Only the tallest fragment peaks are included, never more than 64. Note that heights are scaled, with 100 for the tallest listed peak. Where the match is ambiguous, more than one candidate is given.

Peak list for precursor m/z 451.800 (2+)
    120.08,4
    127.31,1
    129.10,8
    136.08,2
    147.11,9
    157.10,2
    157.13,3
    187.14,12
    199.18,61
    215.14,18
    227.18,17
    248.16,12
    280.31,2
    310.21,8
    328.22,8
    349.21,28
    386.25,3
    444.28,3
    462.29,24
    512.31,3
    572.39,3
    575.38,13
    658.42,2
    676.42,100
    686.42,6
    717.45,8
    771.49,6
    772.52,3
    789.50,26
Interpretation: LLTIITTK (firm, 99%)
Mods: none
Formula: C42H79N9O12
Share of listed intensity explained: 89%
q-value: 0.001
From protein: 8-oxo-dGDP phosphatase NUDT18 (LOC113498300, A0A7E5W0C6)
Location: 318-325
Observed mass: 901.585 Da
Order not shown by the fragments: none
Identified fragments:
* 129.10 = y1-H2O
* 147.11 = y1
* 187.14 = int(LT-CO)
* 199.18 = a2
* 215.14 = int(LT)
* 227.18 = b2
* 248.16 = y2
* 310.21 = b3-H2O
* 328.22 = b3
* 349.21 = y3
* 386.25 = y7-H2O(2+)
* 444.28 = y4-H2O
* 462.29 = y4
* 575.38 = y5
* 658.42 = y6-H2O
* 676.42 = y6
* 789.50 = y7

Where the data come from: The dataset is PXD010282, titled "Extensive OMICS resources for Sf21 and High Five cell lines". The study covers Spodoptera frugiperda and Trichoplusia ni. Recorded for this sample: strain: High Five; material: cells; extract: tryptic peptides, high pH reversed-phase prefractionated; method: MaxQuant Andromeda peak list, HCD FTMS. The peptides result from digestion with trypsin. Multiply charged fragments may be listed at their singly charged m/z, since the data were charge-deconvoluted.